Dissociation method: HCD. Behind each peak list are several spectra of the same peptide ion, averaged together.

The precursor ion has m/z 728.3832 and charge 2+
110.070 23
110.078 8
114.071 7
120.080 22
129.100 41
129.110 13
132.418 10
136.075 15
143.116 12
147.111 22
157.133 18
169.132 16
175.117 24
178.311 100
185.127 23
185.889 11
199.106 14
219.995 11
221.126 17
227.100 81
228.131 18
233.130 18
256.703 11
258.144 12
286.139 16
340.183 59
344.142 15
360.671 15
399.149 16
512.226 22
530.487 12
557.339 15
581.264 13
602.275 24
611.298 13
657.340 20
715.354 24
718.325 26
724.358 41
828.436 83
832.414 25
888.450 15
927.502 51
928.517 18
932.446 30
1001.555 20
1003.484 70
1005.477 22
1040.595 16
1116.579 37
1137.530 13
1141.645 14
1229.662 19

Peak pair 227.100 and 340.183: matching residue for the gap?
The spacing comes out at 113.083. That corresponds to leucine or isoleucine (L/I), residue mass 113.084.

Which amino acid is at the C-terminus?
R (arginine).

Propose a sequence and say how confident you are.
PEIIATIHGEGYR
Conf.: firm, 99%

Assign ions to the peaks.
110.07  imm(H)
129.11  imm(R)
136.08  imm(Y)
175.12  y_1
199.11  a_2
227.10  b_2
340.18  b_3
581.26  y_5
718.33  y_6
932.45  y_8
1003.48  y_9
1116.58  y_10
1229.66  y_11

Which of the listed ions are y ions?
y1, y5, y6, y8, y9, y10 and y11.

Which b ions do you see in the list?
b2 and b3.

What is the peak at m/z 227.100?
The m/z 227.100 peak is b_2, meaning the first 2 residues (PE), charge 1+.

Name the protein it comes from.
Aerobic respiration control protein ArcA (arcA, P0A9Q1), residues 219 to 231.